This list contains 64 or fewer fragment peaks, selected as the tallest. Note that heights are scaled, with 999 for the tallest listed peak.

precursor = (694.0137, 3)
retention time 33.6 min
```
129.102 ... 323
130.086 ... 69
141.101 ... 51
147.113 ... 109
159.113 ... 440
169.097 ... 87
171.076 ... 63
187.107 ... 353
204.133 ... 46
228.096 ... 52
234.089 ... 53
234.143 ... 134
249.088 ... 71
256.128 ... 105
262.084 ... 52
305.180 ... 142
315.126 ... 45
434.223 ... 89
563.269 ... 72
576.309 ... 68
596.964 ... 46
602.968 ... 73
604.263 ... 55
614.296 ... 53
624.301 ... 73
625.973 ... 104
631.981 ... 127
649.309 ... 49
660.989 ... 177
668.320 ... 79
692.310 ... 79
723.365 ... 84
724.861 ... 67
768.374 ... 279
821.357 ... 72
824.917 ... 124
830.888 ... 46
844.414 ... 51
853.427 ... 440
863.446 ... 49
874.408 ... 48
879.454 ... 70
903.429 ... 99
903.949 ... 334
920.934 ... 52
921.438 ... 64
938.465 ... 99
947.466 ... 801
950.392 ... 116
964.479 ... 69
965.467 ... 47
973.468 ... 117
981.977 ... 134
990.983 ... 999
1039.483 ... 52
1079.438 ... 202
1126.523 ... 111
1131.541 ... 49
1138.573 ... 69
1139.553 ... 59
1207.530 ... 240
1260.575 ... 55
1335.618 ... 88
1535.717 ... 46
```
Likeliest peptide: VSSTGLSLKKEEEEEEASK
Assignment confidence: almost certain, 99%
Modifications: none
Elemental formula: C86H146N22O37
Calculated monoisotopic mass: 2079.0219 Da
Precursor error: -1.3 ppm
Intensity explained: 76%
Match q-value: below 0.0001
From protein: Alpha-internexin (INA, Q16352)
Protein positions: 439-457
Measured neutral mass: 2079.019 Da
Ions assigned:
- y1-H2O+, 129.10
- y1-NH3+, 130.09
- y1+, 147.11
- a2+, 159.11
- b2-H2O+, 169.10
- b2+, 187.11
- y2+, 234.14
- b3-H2O+, 256.13
- y3+, 305.18
- y4+, 434.22
- y5+, 563.27
- y16+++, 602.97
- y10++, 604.26
- y17+++, 631.98
- y18+++, 660.99
- y11++, 668.32
- y6+, 692.31
- y12++, 724.86
- y13++, 768.37
- y7+, 821.36
- y14++, 824.92
- y15-H2O++, 844.41
- y15++, 853.43
- y16++, 903.95
- y17-H2O++, 938.47
- y17++, 947.47
- y8+, 950.39
- y18-H2O++, 981.98
- y18++, 990.98
- y9+, 1079.44
- y10+, 1207.53
- y11+, 1335.62

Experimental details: The sample originates from Homo sapiens. Conditions of this sample: material: frontal cortex; clinical group: Alzheimer's disease. Proteins were proteolysed with trypsin. Acquisition details: instrument Orbitrap Eclipse, fragmentation HCD.